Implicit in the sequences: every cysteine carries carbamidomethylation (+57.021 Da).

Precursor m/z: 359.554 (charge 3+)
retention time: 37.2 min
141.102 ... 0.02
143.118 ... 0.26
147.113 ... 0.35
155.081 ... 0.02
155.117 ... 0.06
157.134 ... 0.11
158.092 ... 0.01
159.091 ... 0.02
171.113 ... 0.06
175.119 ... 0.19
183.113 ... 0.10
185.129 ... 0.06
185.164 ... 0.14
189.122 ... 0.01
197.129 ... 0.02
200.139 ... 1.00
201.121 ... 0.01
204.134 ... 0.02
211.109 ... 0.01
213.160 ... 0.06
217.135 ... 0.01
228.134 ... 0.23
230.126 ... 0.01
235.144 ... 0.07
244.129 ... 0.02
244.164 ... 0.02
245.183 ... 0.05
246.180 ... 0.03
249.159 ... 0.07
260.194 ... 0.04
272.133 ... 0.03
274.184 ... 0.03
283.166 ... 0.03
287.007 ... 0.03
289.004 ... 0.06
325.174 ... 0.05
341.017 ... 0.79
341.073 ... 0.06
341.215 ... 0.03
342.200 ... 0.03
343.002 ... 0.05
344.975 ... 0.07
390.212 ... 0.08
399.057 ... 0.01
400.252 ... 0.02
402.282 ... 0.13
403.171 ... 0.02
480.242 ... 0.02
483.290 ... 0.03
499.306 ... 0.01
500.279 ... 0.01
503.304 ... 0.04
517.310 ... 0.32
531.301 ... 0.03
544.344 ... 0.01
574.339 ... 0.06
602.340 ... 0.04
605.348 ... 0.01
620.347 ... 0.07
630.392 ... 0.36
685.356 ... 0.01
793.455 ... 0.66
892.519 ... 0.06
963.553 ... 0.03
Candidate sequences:
  LAVYIDKVR (0.99)
Formula: C50H85N13O13; Calculated mass: 1075.6390 Da; Matched intensity: 31%; Bonds covered: 8 of 8; Protein match: Lamin-B1 (LMNB1, P20700); Species: Homo sapiens; Measured neutral mass: 1075.640 Da; Stretches of unproven order: none
Fragment matches: a2 (157.134) | y1-NH3 (158.092) | y1 (175.119) | b2 (185.129) | y2 (274.184) | y3 (402.282) | y4-H2O (499.306) | y4-NH3 (500.279) | y4 (517.310) | y5 (630.392) | y6 (793.455) | y7 (892.519) | y8 (963.553)

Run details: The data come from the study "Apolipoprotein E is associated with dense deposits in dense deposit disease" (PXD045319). Material from Homo sapiens was analysed. Sample details: material: laser-microdissected glomeruli (FFPE kidney biopsy); clinical group: C3 glomerulonephritis. Protease for the digest: trypsin.